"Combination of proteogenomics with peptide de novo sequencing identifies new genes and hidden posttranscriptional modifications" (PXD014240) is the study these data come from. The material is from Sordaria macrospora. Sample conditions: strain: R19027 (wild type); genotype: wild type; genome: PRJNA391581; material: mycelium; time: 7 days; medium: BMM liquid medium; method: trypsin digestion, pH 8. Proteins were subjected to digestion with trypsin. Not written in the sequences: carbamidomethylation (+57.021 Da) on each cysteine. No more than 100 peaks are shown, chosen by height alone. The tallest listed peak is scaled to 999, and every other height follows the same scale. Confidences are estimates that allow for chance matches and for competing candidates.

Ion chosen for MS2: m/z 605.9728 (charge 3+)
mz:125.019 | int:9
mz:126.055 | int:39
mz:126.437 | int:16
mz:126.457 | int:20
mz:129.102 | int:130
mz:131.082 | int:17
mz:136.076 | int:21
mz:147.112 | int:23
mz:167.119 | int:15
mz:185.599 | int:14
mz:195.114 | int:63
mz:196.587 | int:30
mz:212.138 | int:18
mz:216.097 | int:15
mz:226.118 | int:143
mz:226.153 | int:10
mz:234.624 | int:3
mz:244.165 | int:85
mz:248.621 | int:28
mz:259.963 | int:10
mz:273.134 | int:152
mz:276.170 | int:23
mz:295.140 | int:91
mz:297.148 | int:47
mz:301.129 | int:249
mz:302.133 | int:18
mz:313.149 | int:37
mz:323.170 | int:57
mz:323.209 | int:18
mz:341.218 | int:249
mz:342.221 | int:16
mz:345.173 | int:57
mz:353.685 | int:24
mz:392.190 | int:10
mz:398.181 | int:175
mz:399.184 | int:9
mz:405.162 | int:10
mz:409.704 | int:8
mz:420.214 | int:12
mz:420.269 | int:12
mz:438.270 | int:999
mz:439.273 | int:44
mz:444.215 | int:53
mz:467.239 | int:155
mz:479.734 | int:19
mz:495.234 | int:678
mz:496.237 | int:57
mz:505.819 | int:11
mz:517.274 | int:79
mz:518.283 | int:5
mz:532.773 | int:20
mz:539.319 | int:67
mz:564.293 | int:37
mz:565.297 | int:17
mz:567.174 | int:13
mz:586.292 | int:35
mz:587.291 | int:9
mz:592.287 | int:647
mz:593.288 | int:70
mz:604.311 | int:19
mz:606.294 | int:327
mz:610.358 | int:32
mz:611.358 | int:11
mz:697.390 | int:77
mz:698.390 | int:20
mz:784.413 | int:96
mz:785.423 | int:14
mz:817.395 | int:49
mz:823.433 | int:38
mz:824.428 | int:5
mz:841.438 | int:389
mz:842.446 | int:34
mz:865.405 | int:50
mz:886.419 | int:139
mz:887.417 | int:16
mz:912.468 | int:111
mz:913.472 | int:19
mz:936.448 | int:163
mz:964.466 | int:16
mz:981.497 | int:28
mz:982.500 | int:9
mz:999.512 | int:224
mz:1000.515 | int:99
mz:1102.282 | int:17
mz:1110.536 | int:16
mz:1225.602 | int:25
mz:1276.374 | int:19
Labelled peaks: y1-H2O at 129.10; Imm-Y at 136.08; y1 at 147.11; internal PP-CO at 167.12; internal PP at 195.11; internal QS at 216.10; internal PQ at 226.12; y2-H2O at 226.15; y2 at 244.17; a2 at 273.13; internal PQS-H2O at 295.14; b2 at 301.13; b2 M+1 at 302.13; internal PQS at 313.15; internal PPQ at 323.17; y3-H2O at 323.21; y3 at 341.22; y3 M+1 at 342.22; b6++ at 345.17; b3 at 398.18; b3 M+1 at 399.18; y4 at 438.27; y4 M+1 at 439.27; a4 at 467.24; b4 at 495.23; b4 M+1 at 496.24; internal PPPPQ at 517.27; y5 at 539.32; y12++ at 564.29; b5 at 592.29; b5 M+1 at 593.29; internal PPPPQS at 604.31; y6 at 610.36; y6 M+1 at 611.36; y7 at 697.39; y7 M+1 at 698.39; y8 at 784.41; y8 M+1 at 785.42; b7 at 817.40; y9-H2O at 823.43; y9 at 841.44; y9 M+1 at 842.45; b8-H2O at 886.42; b8-H2O M+1 at 887.42; y10 at 912.47; y10 M+1 at 913.47; y11-H2O at 981.50; y11-H2O M+1 at 982.50; y11 at 999.51; y11 M+1 at 1000.52; y12-NH3 at 1110.54
Peptide: HYPPPPQSAGSSATPPPK
Certainty: confident
Next best: none close
Modifications: none
Bond coverage: 16 of 17
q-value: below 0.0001
Protein: Altered inheritance of mitochondria protein 24, mitochondrial (SMACR_08357, A0A8S8ZPK5)
Residues: 49-66
Protein's organism: Sordaria macrospora
Measured neutral mass: 1814.897 Da